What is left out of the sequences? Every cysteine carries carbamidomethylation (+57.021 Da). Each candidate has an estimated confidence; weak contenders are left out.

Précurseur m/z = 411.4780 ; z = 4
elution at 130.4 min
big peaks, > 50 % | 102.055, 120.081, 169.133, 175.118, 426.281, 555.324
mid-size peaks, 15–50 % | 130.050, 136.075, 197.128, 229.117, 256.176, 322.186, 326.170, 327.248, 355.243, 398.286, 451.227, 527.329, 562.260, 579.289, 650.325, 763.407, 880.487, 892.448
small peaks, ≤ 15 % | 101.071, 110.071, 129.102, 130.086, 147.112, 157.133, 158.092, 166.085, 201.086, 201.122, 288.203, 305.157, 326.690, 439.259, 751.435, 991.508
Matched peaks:
- y1 +R, 175.118
- y2 +F, 322.186
- y3 +E, 451.227
- y4 +Q, 579.289
- y5 +A, 650.325
- y6 +L, 763.407
- y7 +E, 892.448
- y8 +V, 991.508
- b2 +RV, 256.176
- b3 +V, 355.243
- b4 +A, 426.281
- b5 +E, 555.324
- b6++ +P, 326.690
- b7 +V, 751.435
- b8 +E, 880.487
- y1-NH3, 158.092
- y2-NH3, 305.157
- y4-NH3, 562.260
- b2-NH3++, 120.081
- a3, 327.248
- a4, 398.286
- a5, 527.329
- int PV-CO, 169.133
- int PV, 197.128
- int AE, 201.086
- int VE-CO, 201.122
- int VE, 229.117
- int EPV, 326.170
- Q immonium, 101.071
- E immonium, 102.055
Best match: RVVAEPVELAQEFR (99%)
Modified residues: none
Molecular formula: C73H119N21O22
Calculated monoisotopic mass: 1641.8839 Da
Precursor mass error: -0.6 ppm
Intensity explained: 89%
Cleavages seen: 12 of 13
Source protein: NADH dehydrogenase [ubiquinone] iron-sulfur protein 3, mitochondrial (NDUFS3, O75489)
Position in protein: 218-231
Taxon: Homo sapiens
Order taken from the database: R1-V2

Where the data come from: Sampled organism(s): Homo sapiens. Sample details: material: colorectal tissue, microdissected cells (FFPE); clinical group: cancer. The peptides result from digestion with trypsin. Fragmentation type: HCD.